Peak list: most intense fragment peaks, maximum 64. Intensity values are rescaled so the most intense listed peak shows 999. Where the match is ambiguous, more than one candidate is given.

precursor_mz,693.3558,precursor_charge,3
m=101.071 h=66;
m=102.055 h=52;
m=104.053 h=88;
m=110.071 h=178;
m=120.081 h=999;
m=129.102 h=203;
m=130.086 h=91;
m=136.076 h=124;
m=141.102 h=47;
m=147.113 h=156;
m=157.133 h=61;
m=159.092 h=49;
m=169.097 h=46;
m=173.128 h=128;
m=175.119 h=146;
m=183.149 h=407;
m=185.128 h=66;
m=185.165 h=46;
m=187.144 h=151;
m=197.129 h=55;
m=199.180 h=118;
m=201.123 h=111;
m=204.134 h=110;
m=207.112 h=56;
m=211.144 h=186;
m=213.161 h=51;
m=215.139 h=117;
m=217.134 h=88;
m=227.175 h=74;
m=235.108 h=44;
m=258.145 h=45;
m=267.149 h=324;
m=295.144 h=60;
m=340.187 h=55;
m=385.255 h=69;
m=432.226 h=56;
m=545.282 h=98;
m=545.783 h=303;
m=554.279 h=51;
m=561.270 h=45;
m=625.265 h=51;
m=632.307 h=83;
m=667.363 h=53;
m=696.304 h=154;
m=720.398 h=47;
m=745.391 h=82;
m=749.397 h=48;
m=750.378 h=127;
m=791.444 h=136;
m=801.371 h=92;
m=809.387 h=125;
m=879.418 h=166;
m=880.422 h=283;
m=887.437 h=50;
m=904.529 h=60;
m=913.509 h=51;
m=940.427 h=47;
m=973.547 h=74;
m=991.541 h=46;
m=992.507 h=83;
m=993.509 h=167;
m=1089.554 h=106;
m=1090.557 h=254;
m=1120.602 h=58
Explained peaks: 147.113 y1 +K | 625.265 y5 | 696.304 y6 +A | 809.387 y7 +L | 940.427 y8 +M | 227.175 b2 +LL | 720.398 b6 | 791.444 b7 +A | 904.529 b8 +I | 991.541 b9 +S | 129.102 y1-H2O | 130.086 y1-NH3 | 432.226 y4-CH4SO | 561.270 y5-CH4SO | 632.307 y6-CH4SO | 745.391 y7-CH4SO | 973.547 b9-H2O | 1120.602 b10-H2O | 199.180 a2 | 101.071 Q immonium | 102.055 E immonium | 104.053 M immonium | 110.071 H immonium | 120.081 F immonium
Matches:
* LLVEHQAISFMLAEM[Oxidation]AMK: 60%
* LLVEHQAISFMLAEMAM[Oxidation]K: 35%
From protein: Medium-chain specific acyl-CoA dehydrogenase, mitochondrial (ACADM, P11310) | Location: 312-329 | Organism: Homo sapiens

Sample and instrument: Biological source: Homo sapiens. Recorded for this sample: strain: VCaP; material: prostate cancer cell line. The proteins were cleaved with trypsin. Acquisition: HCD on Q Exactive Plus.